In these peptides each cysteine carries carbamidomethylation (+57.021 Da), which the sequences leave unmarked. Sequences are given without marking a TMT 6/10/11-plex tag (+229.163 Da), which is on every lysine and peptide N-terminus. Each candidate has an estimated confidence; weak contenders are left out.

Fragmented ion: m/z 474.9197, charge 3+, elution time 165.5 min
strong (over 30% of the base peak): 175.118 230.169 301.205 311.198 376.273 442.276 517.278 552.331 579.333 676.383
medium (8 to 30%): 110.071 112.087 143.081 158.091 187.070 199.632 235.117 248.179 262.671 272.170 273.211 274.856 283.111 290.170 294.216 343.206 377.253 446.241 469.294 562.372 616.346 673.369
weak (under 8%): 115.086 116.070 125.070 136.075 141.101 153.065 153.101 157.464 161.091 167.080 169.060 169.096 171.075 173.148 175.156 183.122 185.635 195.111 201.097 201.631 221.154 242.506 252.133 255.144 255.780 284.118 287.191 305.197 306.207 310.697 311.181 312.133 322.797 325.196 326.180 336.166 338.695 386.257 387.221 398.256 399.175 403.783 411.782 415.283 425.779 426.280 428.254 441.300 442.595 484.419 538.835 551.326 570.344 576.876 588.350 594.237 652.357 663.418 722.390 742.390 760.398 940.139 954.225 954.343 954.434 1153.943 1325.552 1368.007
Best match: APAT[+79.9663]PPHVAPR, 99%
Formula: C58[13C]4H101N17[15N]O18P; Precursor mass error: -0.8 ppm; Intensity explained: 42%; Backbone bonds with an ion: 10 of 10; Protein match: Uncharacterized protein (CHLRE_13g603050v5, A0A2K3D186); Residues whose order the peaks leave open: none
Annotation: 110.071 imm(H), 112.087 imm(R-17), 158.091 y1-17, 175.118 y1, 230.169 intact tag, 255.144 y2-17, 272.170 y2, 273.211 a1, 290.170 y5(2+), 301.205 b1, 325.196 y3-18, 326.180 y3-17, 338.695 y6(2+), 343.206 y3, 387.221 y7(2+), 398.256 b2, 441.300 a3, 442.276 y4, 469.294 b3, 552.331 b4-98, 579.333 y5, 676.383 y6

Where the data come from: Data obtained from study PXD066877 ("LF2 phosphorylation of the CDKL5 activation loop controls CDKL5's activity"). Sample from Chlamydomonas reinhardtii. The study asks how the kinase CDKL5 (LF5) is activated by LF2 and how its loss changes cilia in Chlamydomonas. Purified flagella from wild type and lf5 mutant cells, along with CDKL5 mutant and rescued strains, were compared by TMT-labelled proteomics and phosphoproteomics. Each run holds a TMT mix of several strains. Recorded for this sample: method: TMT 6-plex, Q Exactive Plus. Protein digestion was performed with trypsin. The spectra were recorded with HCD fragmentation.